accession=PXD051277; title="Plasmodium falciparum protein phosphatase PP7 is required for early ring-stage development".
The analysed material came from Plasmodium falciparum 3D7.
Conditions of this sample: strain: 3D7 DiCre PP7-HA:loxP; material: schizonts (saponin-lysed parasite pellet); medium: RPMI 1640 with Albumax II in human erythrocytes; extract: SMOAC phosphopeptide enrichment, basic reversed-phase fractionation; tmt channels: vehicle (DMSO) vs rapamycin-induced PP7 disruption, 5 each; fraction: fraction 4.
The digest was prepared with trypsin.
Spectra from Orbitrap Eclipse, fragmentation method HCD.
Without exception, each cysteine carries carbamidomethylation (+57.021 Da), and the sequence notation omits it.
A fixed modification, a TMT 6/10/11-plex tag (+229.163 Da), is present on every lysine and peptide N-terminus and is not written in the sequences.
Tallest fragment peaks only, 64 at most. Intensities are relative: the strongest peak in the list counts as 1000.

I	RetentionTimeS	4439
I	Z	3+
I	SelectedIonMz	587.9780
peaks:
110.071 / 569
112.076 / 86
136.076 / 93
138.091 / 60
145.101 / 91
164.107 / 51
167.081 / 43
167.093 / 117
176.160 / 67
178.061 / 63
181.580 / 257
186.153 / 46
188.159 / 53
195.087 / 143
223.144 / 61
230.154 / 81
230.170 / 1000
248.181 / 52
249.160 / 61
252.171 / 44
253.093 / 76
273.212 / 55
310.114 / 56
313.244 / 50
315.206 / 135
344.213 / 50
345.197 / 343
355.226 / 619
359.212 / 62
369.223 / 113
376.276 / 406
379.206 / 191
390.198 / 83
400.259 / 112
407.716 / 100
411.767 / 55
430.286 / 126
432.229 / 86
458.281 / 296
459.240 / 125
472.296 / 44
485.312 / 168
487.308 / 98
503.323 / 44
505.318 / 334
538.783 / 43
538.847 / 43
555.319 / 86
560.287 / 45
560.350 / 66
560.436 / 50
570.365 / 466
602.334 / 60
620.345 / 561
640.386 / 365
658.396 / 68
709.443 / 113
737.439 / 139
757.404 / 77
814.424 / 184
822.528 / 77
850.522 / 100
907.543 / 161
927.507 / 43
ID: DIIS(+79.97)PIGHDEK (confidence 99%)
Mods: phosphorylation on S4
Monoisotopic mass: 1760.9116 Da
Precursor error: +0.3 ppm
Backbone bonds with an ion: 8 of 10
Protein: RNA-binding protein, putative (PF3D7_0319500, O97318)
Residues: 189-199
Species: Plasmodium falciparum
Precursor neutral mass: 1760.912 Da
Order taken from the database: I3-P5
Peak annotations:
376.276 y1 +K
505.318 y2 +E
620.345 y3 +D
757.404 y4 +H
379.206 y4^2+
814.424 y5 +G
407.716 y5^2+
927.507 y6 +I
345.197 b1 +D
458.281 b2 +I
487.308 y2-18
602.334 y3-18
640.386 b4-98
737.439 b5-98
850.522 b6-98
907.543 b7-98
430.286 a2
555.319 parent-98^3+
167.093 int. GH-28
195.087 int. GH
253.093 int. HD
310.114 int. GHD
110.071 immonium H
230.170 intact tag